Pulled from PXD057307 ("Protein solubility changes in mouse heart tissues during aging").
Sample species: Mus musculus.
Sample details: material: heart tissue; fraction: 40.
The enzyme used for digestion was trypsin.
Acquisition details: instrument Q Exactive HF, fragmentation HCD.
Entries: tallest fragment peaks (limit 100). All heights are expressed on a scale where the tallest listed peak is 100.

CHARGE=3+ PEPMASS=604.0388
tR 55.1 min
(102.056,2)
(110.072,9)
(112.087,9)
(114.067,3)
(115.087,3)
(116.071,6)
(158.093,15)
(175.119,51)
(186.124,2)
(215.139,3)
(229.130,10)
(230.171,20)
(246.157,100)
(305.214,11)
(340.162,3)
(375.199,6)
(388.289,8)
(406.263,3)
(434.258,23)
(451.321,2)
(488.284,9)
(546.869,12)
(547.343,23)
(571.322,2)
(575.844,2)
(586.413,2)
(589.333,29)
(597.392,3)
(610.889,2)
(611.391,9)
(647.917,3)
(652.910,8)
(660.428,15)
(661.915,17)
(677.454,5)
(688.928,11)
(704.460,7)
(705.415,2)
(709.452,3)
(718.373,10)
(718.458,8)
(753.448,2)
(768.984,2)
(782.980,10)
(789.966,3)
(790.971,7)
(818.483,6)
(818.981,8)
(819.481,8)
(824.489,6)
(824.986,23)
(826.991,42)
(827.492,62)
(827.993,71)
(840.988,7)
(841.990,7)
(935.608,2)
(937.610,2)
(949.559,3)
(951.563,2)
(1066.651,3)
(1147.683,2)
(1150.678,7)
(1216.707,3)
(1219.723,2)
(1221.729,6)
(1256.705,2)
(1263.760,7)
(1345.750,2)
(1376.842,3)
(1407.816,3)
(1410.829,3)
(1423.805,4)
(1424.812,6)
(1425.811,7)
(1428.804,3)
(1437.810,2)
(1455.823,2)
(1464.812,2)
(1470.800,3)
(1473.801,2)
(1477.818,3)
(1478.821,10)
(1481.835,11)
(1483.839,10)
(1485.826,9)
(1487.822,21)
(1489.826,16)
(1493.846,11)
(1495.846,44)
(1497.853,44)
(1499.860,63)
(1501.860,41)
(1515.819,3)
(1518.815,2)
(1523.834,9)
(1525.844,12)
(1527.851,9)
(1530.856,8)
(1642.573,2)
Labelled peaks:
| m/z | ion |
|---|---|
| 175.119 | y1 |
| 246.157 | y2 |
| 375.199 | y3 |
| 488.284 | y4 |
| 589.333 | y5 |
| 718.373 | y6 |
| 1150.678 | y7 |
| 575.844 | y7++ |
| 1263.760 | y8 |
| 1376.842 | y9 |
| 688.928 | y9++ |
| 434.258 | b1 |
| 547.343 | b2 |
| 660.428 | b3 |
| 546.869 | b4++ |
| 611.391 | b5++ |
| 661.915 | b6++ |
| 718.458 | b7++ |
| 782.980 | b8++ |
| 158.093 | y1-NH3 |
| 229.130 | y2-NH3 |
| 571.322 | y5-H2O |
| 652.910 | b6-H2O++ |
| 709.452 | b7-H2O++ |
| 406.263 | a1 |
| 102.056 | E immonium |
| 112.087 | R-NH3 immonium |
| 305.214 | intact tag |
Putative IDs: {"(+304.21)-ELLK(+304.21)ETIEAR": "near certain, 99%"}
Bond coverage: 9 of 9; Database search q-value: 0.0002; Organism: Mus musculus; Precursor neutral mass: 1809.095 Da